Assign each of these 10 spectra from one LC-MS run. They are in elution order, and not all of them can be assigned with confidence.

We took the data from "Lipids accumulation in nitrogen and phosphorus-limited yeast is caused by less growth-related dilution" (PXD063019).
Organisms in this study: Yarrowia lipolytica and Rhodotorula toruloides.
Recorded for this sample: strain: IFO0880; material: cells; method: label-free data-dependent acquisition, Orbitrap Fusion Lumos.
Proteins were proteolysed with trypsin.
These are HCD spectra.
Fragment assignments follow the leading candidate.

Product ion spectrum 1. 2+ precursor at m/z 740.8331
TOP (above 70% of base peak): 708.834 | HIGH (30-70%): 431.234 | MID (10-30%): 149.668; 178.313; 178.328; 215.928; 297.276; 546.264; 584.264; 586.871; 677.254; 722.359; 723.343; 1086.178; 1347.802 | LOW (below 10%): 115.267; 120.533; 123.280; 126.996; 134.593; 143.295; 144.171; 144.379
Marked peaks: none
Proposed peptide: not identified

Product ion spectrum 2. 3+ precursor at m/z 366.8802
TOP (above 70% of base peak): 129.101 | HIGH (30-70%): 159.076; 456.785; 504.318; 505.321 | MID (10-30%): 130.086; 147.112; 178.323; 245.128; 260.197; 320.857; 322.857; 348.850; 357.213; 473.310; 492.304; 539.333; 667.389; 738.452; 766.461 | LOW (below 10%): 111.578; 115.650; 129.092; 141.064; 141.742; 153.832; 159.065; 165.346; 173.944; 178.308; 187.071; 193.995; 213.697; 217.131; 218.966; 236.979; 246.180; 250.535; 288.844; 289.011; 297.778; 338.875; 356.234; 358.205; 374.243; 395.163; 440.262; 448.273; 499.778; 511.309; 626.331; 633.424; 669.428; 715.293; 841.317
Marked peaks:
| m/z | ion |
|---|---|
| 147.112 | y1 |
| 246.180 | y2 |
| 374.243 | y3 |
| 473.310 | y4 |
| 669.428 | y6 |
| 456.785 | y8^2 |
| 492.304 | y9^2 |
| 187.071 | b2 |
| 626.331 | b6 |
| 129.101 | y1-H2O |
| 130.086 | y1-NH3 |
| 357.213 | y3-NH3 |
| 448.273 | y8-NH3^2 |
| 159.076 | a2 |
| 440.262 | internal SRPV |
Proposed peptide: DASRPVVQVK (prob. 0.99)

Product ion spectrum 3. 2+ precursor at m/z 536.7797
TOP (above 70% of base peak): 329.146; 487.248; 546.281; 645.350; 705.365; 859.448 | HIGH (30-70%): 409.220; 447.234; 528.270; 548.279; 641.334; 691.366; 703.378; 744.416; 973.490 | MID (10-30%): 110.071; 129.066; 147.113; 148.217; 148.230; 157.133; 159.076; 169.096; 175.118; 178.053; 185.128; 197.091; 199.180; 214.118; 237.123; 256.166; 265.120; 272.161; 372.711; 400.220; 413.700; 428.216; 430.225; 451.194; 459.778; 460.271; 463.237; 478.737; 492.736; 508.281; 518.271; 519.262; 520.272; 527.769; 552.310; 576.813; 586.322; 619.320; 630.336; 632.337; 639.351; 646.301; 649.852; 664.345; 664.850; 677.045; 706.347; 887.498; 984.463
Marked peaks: none
Proposed peptide: unassigned

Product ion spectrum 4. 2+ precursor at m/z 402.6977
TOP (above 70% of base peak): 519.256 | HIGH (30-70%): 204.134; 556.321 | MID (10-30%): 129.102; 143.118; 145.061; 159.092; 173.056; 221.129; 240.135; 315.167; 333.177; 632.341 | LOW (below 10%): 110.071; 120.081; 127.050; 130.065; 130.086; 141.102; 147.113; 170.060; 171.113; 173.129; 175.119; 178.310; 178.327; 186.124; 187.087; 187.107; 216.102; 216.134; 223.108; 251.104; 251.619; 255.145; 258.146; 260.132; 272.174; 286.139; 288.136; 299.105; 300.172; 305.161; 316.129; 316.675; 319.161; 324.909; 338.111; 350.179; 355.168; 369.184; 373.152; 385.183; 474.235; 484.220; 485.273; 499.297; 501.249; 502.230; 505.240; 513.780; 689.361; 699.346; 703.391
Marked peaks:
| m/z | ion |
|---|---|
| 147.113 | y1 |
| 204.134 | y2 |
| 333.177 | y3 |
| 519.256 | y4 |
| 260.132 | y4^2 |
| 632.341 | y5 |
| 316.675 | y5^2 |
| 689.361 | y6 |
| 173.056 | b2 |
| 286.139 | b3 |
| 129.102 | y1-H2O |
| 130.086 | y1-NH3 |
| 186.124 | y2-H2O |
| 187.107 | y2-NH3 |
| 315.167 | y3-H2O |
| 501.249 | y4-H2O |
| 502.230 | y4-NH3 |
| 251.619 | y4-NH3^2 |
| 145.061 | a2 |
| 258.146 | a3 |
| 143.118 | internal GL-CO |
| 171.113 | internal GL |
| 272.174 | internal LW-CO |
| 288.136 | internal WE-CO |
| 300.172 | internal LW |
| 316.129 | internal WE |
| 373.152 | internal WEG |
| 159.092 | W immonium |
Proposed peptide: DGLWEGK (prob. 0.95)

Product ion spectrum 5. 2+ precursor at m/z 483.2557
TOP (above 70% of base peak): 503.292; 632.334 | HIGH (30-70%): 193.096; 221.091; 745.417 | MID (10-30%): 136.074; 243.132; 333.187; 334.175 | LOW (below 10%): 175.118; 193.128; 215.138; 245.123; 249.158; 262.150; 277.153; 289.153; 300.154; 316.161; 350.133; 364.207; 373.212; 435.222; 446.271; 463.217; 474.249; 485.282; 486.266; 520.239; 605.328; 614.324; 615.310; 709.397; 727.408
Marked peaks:
| m/z | ion |
|---|---|
| 175.118 | y1 |
| 262.150 | y2 |
| 333.187 | y3 |
| 446.271 | y4 |
| 632.334 | y6 |
| 334.175 | b3 |
| 520.239 | b5 |
| 245.123 | y2-NH3 |
| 614.324 | y6-H2O |
| 316.161 | b3-H2O |
| 615.310 | b6-H2O |
| 474.249 | parent-H2O^2 |
| 300.154 | internal DAL |
| 350.133 | internal YDA |
| 463.217 | internal YDAL |
| 136.074 | Y immonium |
Proposed peptide: LGYDALASR (prob. 0.85)

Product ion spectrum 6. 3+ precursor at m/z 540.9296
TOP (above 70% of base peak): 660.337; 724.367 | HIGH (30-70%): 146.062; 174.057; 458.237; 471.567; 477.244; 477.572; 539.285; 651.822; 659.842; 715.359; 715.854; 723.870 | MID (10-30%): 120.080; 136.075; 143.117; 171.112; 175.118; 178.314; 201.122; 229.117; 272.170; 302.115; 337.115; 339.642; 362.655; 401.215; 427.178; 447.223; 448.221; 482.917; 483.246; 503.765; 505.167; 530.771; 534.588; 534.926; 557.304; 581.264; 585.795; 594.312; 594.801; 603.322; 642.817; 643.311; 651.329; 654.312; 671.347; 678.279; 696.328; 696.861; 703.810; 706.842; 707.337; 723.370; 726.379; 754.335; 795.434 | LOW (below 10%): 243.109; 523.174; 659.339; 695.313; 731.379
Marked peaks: none
Proposed peptide: unidentified

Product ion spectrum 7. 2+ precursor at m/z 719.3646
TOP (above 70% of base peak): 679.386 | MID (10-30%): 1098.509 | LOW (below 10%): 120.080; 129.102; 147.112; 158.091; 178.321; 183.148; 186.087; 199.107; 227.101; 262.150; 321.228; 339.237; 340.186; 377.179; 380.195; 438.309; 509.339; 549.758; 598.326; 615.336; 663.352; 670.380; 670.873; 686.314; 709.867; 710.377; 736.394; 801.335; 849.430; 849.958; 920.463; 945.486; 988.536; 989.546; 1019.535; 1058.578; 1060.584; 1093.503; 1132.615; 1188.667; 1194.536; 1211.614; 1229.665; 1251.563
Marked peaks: none
Proposed peptide: unassigned

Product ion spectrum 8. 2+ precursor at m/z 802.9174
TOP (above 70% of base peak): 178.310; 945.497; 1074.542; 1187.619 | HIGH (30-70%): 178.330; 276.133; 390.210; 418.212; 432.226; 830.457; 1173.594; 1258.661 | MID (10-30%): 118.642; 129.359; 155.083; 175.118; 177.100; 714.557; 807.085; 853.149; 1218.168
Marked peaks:
| m/z | ion |
|---|---|
| 175.118 | y1 |
| 830.457 | y7 |
| 945.497 | y8 |
| 1074.542 | y9 |
| 1187.619 | y10 |
| 1258.661 | y11 |
| 276.133 | b3 |
| 418.212 | b5 |
| 177.100 | a2 |
| 390.210 | a5 |
Proposed peptide: GFAAALEDDSILVQR (prob. 0.99)

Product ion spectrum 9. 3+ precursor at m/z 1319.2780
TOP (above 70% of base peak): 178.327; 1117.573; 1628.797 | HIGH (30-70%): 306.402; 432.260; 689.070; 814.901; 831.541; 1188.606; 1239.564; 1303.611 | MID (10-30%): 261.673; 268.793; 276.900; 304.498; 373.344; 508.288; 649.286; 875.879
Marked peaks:
| m/z | ion |
|---|---|
| 432.260 | y4 |
| 1117.573 | y10 |
| 1188.606 | y11 |
| 1303.611 | y12 |
| 1628.797 | y15 |
| 814.901 | y15^2 |
Proposed peptide: TLTGETGPSSSTDSSSALASSTSSQPDLDAPTNELMSAVR (prob. 0.60)

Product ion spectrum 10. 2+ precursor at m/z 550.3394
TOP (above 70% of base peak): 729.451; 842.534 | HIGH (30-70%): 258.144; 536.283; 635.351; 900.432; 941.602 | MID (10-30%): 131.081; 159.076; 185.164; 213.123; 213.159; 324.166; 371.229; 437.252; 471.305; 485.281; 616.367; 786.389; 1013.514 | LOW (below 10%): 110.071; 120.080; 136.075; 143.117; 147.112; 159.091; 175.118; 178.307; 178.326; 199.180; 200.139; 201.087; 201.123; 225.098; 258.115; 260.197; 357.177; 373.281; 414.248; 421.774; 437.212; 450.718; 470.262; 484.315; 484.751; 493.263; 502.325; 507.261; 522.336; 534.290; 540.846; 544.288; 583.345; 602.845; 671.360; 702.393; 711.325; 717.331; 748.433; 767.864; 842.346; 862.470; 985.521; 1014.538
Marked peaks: none
Proposed peptide: no confident match